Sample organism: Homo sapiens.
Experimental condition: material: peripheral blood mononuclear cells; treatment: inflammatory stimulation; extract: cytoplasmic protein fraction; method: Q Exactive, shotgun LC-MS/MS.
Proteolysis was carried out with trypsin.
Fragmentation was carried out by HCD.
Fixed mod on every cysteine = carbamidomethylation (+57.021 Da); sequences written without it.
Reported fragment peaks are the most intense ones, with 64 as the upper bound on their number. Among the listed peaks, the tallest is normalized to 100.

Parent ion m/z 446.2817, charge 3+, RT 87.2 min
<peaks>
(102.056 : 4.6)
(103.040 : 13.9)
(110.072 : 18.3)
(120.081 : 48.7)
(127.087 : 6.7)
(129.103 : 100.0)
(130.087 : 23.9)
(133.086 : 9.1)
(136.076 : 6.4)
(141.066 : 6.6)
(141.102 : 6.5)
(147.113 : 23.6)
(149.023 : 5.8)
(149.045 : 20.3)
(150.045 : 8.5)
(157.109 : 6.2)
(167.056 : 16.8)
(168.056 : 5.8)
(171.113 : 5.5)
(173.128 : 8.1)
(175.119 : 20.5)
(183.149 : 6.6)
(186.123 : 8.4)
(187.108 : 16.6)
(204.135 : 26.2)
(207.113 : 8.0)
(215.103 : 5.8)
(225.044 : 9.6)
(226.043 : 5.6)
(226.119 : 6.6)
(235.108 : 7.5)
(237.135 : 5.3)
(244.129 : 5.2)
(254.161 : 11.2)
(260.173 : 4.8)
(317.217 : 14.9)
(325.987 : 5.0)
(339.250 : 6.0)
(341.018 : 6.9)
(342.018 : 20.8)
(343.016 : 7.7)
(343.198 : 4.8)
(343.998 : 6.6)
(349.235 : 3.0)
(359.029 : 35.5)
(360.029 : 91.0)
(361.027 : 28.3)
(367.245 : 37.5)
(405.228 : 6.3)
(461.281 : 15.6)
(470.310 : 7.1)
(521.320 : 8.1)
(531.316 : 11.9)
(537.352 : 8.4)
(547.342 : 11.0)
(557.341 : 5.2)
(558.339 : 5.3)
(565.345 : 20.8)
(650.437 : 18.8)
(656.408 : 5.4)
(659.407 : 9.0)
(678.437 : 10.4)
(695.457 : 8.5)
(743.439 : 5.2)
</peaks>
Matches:
1) RPIPTIKDVIGK	99%
Formula: C61H109N17O16; Monoisotopic mass: 1335.8238 Da; Mass error: -0.4 ppm; Cleavages seen: 9 of 11; Taxon: Homo sapiens
Ion assignments: 129.103 -> y1-H2O | 130.087 -> y1-NH3 | 147.113 -> y1 | 175.119 -> b3-H2O^2 | 186.123 -> y2-H2O | 187.108 -> y2-NH3 | 204.135 -> y2 | 237.135 -> b2-NH3 | 254.161 -> b2 | 317.217 -> y3 | 339.250 -> a3 | 343.198 -> internal-KDV | 349.235 -> b3-H2O | 367.245 -> b3 | 461.281 -> b8^2 | 531.316 -> y5 | 537.352 -> a5 | 547.342 -> b5-H2O | 565.345 -> b5 | 650.437 -> a6 | 659.407 -> y6 | 678.437 -> b6